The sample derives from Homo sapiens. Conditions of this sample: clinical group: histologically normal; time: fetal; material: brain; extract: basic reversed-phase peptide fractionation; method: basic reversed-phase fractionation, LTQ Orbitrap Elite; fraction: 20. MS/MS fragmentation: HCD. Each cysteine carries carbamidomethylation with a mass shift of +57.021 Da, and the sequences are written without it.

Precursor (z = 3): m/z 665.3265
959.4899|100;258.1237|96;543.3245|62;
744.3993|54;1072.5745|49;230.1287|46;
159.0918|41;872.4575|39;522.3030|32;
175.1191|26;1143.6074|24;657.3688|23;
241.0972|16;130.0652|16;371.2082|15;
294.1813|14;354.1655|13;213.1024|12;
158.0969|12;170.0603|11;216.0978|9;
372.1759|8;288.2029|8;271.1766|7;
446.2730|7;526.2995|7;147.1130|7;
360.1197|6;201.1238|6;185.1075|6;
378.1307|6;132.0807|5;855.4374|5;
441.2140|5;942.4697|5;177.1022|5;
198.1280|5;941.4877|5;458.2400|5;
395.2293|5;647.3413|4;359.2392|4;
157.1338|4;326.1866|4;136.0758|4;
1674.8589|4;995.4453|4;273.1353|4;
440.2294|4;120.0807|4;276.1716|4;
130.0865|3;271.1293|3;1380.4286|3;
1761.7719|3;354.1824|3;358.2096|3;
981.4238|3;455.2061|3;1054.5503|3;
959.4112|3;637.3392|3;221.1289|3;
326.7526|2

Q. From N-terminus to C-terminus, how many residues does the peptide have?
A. The peptide is 17 residues long.

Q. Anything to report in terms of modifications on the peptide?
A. The answer is no.

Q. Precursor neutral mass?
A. 1992.958 Da = 3 × (m/z − 1.00728).

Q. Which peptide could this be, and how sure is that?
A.
- MDDFRWALSQSNPSALR (99%)

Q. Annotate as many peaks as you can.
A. F immonium (120.0807), W immonium (159.0918), y1 (175.1191), LS internal (201.1238), SQ internal (216.0978), WA-CO internal (230.1287), WA internal (258.1237), y2-NH3 (271.1766), y2 (288.2029), y3 (359.2392), WAL internal (371.2082), DDF internal (378.1307), y4 (446.2730), WALS internal (458.2400), y5-NH3 (526.2995), y5 (543.3245), y6 (657.3688), y7 (744.3993), y8-NH3 (855.4374), y8 (872.4575), y9-H2O (941.4877), y9-NH3 (942.4697), y9 (959.4899), y10 (1072.5745), y11 (1143.6074)

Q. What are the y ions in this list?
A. y1, y2, y3, y4, y5, y6, y7, y8, y9, y10 and y11.